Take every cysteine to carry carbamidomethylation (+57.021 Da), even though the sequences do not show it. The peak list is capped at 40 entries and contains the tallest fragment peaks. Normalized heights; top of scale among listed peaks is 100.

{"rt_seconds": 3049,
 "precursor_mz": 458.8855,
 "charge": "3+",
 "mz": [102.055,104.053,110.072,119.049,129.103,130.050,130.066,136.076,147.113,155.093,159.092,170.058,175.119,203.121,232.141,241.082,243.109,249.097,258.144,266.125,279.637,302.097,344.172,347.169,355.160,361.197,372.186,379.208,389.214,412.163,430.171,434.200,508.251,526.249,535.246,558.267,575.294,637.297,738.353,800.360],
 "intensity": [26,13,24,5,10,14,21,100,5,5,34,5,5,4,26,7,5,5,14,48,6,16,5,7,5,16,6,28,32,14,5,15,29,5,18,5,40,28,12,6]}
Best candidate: HQLEEYWNQK, 0.99
Molecular formula: C62H87N17O19
Calculated monoisotopic mass: 1373.6364 Da
Precursor mass error: -1.3 ppm
Share of listed intensity explained: 73%
Bond coverage: 7 of 9
Order not fixed by the main ion series: H1-Q2, N8-Q9
Identified fragments: {"136.076": "imm(Y)", "266.125": "b(2)", "575.294": "y(4)", "159.092": "imm(W)", "389.214": "y(3)", "508.251": "b(4)", "637.297": "b(5)", "379.208": "b(3)", "102.055": "imm(E)", "110.072": "imm(H)", "361.197": "b(3)-H2O", "434.200": "y(6)++", "258.144": "y(2)-NH3", "738.353": "y(5)", "129.103": "y(1)-H2O", "800.360": "b(6)", "372.186": "y(3)-NH3", "279.637": "y(4)-NH3++", "147.113": "y(1)", "249.097": "b(2)-NH3", "558.267": "y(4)-NH3", "243.109": "NQ internal"}

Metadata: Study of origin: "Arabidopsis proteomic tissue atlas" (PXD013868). Material from Arabidopsis thaliana was analysed. The digest was prepared with trypsin. Precursors were fragmented using HCD; instrument: Q Exactive HF.